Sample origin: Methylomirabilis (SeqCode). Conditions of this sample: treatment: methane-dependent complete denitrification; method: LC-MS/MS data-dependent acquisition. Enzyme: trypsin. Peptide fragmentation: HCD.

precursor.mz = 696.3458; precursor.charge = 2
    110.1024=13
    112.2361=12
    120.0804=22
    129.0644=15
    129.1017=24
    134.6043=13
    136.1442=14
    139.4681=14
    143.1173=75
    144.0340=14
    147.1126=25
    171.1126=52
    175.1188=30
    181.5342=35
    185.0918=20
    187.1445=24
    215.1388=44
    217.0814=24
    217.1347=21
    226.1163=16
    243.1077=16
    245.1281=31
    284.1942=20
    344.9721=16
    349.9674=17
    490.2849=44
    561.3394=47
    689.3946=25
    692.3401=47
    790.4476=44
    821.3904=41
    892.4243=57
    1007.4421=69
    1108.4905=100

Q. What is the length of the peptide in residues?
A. Number of residues: 13.

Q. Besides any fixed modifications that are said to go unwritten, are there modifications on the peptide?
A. No, nothing to report.

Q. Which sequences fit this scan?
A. GILTDAESDLMAR
Reliability: 99%

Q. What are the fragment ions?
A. 143.12 -> a2, 171.11 -> b2, 175.12 -> y1, 187.14 -> LT-CO internal, 215.14 -> LT internal, 217.08 -> TD internal, 284.19 -> b3, 490.28 -> y4, 692.34 -> y6, 821.39 -> y7, 892.42 -> y8, 1007.44 -> y9, 1108.49 -> y10

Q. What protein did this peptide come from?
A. Nitrite reductase, cytochrome cd1 type (nirS, D5MIV5, Methylomirabilis oxygeniifera), residues 101 to 113 (other genes whose proteins hold it: 1).

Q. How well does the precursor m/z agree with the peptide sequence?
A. The calculated m/z equals 696.3454; accordingly, the error equals +0.6 ppm.

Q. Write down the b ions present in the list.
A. b2 and b3.